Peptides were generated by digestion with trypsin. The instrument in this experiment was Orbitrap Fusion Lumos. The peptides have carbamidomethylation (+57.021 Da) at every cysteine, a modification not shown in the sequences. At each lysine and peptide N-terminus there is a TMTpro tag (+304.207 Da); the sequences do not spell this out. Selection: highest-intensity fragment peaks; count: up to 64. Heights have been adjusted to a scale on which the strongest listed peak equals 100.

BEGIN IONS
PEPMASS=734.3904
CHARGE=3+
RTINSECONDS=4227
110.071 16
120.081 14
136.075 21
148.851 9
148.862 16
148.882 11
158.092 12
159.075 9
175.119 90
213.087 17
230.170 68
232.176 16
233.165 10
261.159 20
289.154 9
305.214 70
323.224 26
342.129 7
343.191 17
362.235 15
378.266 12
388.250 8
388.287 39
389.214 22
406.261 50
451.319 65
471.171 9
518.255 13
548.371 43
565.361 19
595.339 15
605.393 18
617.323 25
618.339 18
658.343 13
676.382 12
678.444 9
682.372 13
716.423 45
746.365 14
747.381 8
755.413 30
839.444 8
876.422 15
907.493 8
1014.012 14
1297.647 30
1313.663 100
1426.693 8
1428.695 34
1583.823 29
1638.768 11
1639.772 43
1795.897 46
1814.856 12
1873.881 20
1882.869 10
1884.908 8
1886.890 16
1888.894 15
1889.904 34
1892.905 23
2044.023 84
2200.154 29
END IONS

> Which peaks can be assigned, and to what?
{"175.12": "y1", "389.21": "y3", "518.26": "y4", "617.32": "y5", "746.37": "y6", "1583.82": "y10", "1795.90": "y12", "406.26": "b1", "618.34": "b3", "747.38": "b4", "876.42": "b5", "158.09": "y1-NH3", "378.27": "a1", "342.13": "internal PDE", "471.17": "internal PDEE", "120.08": "immonium F", "305.21": "intact tag"}

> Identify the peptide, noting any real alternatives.
1) TPDEEFKEVEVDR, 0.99

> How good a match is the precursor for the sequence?
Against the calculated m/z of 734.3909, the error is -0.7 ppm.

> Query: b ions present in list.
b1, b3, b4 and b5.

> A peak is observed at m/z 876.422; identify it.
At m/z 876.422 the ion is b5, which denotes the first 5 residues (TPDEE), charge 1+.